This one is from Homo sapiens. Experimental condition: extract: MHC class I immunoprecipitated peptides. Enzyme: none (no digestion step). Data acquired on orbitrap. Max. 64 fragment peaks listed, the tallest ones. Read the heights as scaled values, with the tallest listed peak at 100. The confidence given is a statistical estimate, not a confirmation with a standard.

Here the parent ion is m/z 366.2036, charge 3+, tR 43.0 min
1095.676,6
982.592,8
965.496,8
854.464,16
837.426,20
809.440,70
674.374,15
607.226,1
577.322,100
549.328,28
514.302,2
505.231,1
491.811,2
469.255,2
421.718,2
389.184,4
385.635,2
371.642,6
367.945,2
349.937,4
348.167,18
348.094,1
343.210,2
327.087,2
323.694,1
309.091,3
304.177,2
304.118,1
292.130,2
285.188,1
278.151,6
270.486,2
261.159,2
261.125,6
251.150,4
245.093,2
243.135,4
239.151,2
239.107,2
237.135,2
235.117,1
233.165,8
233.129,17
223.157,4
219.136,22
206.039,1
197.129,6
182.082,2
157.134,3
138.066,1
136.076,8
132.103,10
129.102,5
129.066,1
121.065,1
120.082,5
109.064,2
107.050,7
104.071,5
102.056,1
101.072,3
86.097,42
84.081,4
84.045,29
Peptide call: VRSPHPYQL 0.98
Mods: none
Backbone bonds with an ion: 4 of 8
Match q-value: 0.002
Protein's organism: Homo sapiens
Observed mass: 1095.589 Da
Ion assignments:
Imm-Q-NH3: 84.05
Imm-L/I: 86.10
Imm-Q: 101.07
y1: 132.10
Imm-Y: 136.08
b2-NH3: 239.15
y2-NH3: 243.14
b3: 343.21
internal-PYQ: 389.18
a5: 549.33
b5: 577.32
b6: 674.37
b8: 965.50